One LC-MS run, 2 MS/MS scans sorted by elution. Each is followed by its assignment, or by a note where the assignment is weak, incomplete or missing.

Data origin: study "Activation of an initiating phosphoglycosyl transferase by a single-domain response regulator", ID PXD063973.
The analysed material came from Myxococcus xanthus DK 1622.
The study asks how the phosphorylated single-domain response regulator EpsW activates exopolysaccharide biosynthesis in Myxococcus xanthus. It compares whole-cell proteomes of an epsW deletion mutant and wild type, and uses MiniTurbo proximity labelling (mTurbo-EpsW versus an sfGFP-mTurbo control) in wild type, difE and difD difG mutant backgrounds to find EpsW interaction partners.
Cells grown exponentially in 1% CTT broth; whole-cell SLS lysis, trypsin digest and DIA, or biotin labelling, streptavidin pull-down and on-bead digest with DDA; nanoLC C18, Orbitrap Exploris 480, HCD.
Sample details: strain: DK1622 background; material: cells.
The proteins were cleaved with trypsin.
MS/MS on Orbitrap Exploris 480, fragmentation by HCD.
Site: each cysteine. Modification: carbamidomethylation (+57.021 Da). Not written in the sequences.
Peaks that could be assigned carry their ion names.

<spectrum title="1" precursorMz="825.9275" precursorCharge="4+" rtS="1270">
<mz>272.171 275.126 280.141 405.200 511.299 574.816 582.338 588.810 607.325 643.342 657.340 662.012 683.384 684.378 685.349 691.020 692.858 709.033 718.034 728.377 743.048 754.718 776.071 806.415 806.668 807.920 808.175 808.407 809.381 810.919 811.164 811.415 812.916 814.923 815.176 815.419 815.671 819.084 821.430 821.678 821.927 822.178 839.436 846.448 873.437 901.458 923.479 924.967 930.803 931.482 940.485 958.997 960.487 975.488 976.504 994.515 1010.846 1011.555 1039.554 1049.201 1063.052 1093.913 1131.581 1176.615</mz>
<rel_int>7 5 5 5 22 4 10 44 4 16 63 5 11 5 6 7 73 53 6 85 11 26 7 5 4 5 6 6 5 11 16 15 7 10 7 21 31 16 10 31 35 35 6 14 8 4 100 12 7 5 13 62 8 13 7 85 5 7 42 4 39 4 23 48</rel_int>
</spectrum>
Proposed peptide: not identified

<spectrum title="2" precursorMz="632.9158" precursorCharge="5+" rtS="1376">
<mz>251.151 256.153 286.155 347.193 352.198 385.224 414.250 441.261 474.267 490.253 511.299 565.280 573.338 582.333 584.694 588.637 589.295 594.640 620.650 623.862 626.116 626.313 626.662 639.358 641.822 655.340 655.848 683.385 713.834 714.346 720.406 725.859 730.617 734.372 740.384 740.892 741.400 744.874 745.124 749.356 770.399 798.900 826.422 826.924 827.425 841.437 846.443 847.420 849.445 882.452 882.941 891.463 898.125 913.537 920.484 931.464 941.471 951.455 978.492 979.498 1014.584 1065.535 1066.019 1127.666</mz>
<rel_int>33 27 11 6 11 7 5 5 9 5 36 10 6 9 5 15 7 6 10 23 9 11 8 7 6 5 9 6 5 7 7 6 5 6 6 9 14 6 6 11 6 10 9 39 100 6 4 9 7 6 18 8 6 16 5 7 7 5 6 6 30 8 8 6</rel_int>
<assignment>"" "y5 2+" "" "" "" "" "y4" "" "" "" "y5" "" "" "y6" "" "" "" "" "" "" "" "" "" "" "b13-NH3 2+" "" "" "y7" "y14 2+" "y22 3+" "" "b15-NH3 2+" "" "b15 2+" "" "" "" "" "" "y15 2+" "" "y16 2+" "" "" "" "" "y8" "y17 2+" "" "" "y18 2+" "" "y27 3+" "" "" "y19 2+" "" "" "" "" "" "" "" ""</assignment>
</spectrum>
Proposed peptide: GQGPETTIVHHAAPAPVAASVGVEYTAPAAPR with a calcium ion in place of two protons (+37.947 Da); the site is not settled [0.40]